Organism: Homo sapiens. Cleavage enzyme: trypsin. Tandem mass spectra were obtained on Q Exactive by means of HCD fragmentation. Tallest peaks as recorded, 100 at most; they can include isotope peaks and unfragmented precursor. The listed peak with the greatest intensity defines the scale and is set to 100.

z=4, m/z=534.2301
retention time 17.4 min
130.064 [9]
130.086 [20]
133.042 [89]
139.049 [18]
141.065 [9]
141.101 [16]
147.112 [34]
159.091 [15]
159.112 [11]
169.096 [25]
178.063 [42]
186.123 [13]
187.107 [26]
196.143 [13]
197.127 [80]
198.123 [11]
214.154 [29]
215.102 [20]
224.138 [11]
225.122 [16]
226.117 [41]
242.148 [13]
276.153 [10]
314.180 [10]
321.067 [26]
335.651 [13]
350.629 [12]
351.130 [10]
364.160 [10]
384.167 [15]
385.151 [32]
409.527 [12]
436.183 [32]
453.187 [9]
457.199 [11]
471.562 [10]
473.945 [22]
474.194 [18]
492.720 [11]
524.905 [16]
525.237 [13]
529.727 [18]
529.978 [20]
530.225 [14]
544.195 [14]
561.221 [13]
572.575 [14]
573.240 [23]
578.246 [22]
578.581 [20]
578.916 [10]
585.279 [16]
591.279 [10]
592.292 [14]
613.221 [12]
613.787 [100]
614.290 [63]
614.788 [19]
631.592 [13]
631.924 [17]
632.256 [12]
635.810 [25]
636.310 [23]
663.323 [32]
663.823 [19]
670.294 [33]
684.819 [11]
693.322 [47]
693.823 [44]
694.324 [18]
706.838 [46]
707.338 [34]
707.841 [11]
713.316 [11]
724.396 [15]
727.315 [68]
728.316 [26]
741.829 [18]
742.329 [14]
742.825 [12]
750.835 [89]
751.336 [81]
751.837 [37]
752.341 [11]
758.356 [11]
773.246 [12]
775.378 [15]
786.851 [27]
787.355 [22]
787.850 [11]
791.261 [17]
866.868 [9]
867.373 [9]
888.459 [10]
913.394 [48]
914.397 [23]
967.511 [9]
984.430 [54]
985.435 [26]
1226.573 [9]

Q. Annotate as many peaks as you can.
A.
y1	147.112
y2	276.153
y3	436.183
y4	573.240
y5	670.294
y5++	335.651
y6	727.315
y6++	364.160
y7	913.394
y7++	457.199
y8	984.430
y8++	492.720
y9++	585.279
y10	1226.573
y10++	613.787
y10+++	409.527
y11++	663.323
y12++	706.838
y12+++	471.562
y13++	786.851
y13+++	524.905
y14++	866.868
y14+++	578.246
y15+++	631.592
y15++++	473.945
b2	242.148
y1-NH3	130.086
b2-H2O	224.138
b2-NH3	225.122
b3-H2O	384.167
b3-NH3	385.151
b4-H2O	544.195
b6-H2O	791.261
a2	214.154
precursor-H2O++++	529.727
precursor-NH3++++	529.978
internal-SV-CO	159.112
internal-SV-H2O	169.096
internal-SV	187.107
internal-GK[+57.0215]A	314.180
internal-C[+57.0215]C[+57.0215]	321.067
Imm-C(cam)	133.042
Imm-W	159.091
y15++++ 13C	474.194
y13+++ 13C	525.237
precursor-NH3++++ 13C	530.225
y14+++ 13C	578.581
y14+++ 13C2	578.916
y10++ 13C	614.290
y10++ 13C2	614.788
y15+++ 13C	631.924
y15+++ 13C2	632.256
y11++ 13C	663.823
y12++ 13C	707.338
y12++ 13C2	707.841
y6 13C	728.316
y13++ 13C	787.355
y13++ 13C2	787.850
y14++ 13C	867.373
y7 13C	914.397
y8 13C	985.435

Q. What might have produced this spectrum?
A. QLC[+57.0215]C[+57.0215]C[+57.0215]SVGK[+57.0215]AWGPHC[+57.0215]EK [0.90]